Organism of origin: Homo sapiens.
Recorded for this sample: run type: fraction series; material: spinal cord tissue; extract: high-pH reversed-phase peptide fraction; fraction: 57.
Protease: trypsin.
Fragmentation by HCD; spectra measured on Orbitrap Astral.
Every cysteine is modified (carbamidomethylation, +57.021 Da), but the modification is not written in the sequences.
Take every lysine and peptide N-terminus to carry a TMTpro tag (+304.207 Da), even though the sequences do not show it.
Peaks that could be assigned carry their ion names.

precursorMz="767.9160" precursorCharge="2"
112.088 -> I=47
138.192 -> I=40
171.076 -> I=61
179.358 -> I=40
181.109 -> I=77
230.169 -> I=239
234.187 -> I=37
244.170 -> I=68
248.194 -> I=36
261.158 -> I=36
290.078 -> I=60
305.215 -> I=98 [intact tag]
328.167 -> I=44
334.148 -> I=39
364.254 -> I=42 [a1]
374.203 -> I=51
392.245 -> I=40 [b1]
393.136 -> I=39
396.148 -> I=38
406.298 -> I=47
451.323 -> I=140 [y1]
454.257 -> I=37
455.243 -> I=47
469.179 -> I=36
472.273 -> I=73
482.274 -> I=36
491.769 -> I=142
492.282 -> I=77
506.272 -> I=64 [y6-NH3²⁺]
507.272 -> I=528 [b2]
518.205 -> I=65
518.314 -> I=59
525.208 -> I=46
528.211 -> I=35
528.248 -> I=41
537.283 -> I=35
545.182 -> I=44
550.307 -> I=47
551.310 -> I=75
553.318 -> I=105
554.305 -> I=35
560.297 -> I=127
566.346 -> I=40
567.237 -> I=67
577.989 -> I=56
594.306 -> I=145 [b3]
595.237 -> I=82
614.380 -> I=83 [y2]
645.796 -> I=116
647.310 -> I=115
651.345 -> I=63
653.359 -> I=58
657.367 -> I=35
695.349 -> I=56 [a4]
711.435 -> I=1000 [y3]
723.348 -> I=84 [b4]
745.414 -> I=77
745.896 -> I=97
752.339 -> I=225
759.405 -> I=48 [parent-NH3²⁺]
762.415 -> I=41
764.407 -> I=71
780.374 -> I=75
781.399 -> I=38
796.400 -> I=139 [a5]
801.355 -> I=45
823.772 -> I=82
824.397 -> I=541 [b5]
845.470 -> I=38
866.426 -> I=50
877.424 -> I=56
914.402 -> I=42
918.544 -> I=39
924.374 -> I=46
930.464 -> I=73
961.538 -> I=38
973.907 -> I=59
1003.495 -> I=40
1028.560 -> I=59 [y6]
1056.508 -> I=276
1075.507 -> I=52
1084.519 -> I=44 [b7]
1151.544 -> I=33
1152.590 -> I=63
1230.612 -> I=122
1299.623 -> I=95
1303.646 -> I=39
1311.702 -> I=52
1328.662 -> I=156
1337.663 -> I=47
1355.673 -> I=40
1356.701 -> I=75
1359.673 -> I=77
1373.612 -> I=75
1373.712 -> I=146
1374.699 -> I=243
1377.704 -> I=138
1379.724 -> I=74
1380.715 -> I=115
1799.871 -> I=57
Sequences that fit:
1. SDSETPYK (near certain)
Modified residues: only the fixed ones | Matched intensity: 34% | Organism: Homo sapiens